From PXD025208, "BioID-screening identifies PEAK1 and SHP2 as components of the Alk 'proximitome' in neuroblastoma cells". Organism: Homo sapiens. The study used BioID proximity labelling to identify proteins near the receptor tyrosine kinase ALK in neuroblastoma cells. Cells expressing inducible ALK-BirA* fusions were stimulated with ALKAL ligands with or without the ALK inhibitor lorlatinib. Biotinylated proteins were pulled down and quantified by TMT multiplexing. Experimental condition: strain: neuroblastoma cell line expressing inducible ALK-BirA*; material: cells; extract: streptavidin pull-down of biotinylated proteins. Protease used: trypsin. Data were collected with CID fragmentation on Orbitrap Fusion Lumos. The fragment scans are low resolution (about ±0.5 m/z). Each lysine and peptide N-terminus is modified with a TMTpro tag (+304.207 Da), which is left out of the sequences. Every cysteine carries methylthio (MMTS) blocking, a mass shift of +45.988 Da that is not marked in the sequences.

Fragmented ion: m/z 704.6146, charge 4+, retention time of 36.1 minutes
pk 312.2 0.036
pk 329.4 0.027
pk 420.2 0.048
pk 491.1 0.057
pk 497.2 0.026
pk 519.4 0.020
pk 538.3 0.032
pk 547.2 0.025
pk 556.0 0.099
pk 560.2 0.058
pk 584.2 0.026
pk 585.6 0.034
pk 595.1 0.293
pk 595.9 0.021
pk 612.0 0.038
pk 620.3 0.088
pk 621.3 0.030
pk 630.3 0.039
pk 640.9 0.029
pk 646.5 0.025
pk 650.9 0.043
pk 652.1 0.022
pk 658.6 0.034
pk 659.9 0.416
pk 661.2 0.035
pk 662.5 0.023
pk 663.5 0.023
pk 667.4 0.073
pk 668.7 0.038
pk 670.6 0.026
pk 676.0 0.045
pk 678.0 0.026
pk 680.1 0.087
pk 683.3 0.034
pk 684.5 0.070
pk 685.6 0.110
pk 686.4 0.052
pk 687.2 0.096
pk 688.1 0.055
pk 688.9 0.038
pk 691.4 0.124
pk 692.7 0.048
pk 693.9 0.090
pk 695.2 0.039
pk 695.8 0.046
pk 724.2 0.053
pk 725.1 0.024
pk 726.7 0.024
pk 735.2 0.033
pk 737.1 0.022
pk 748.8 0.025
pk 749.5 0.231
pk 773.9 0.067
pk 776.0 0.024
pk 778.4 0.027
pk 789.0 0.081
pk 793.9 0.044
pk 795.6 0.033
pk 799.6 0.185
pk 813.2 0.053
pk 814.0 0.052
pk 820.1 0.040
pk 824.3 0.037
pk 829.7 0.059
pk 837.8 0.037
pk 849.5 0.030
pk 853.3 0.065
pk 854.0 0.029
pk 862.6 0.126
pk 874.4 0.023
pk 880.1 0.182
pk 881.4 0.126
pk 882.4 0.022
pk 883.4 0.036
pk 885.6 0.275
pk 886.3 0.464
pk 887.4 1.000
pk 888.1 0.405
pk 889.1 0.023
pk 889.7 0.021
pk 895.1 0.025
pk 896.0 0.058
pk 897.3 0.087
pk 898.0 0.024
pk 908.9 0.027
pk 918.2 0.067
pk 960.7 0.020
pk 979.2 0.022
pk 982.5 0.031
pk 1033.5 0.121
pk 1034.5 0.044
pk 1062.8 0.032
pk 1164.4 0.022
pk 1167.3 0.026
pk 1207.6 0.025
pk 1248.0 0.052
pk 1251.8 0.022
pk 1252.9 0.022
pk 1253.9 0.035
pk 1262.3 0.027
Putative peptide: DKEEEEEERPGTSPPPAPGR (confidence 99%)
Molecular formula: C107[13C]14H193N29[15N]4O43
Monoisotopic mass: 2814.4281 Da
Intensity explained: 23%
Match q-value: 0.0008
Source protein: Very large A-kinase anchor protein (CRYBG3, Q68DQ2)
Taxon: Homo sapiens
Observed mass: 2814.429 Da
Assigned peaks: 420.2 b1; 497.2 y5; 556.0 b4^2+; 620.3 b5^2+; 659.9 y13^2+; 680.1 b12^3+; 691.4 y7; 749.5 b7^2+; 778.4 y8; 789.0 y15^2+; 799.6 y19^3+; 881.4 b19^3+; 1033.5 y11; 1034.5 y11 13C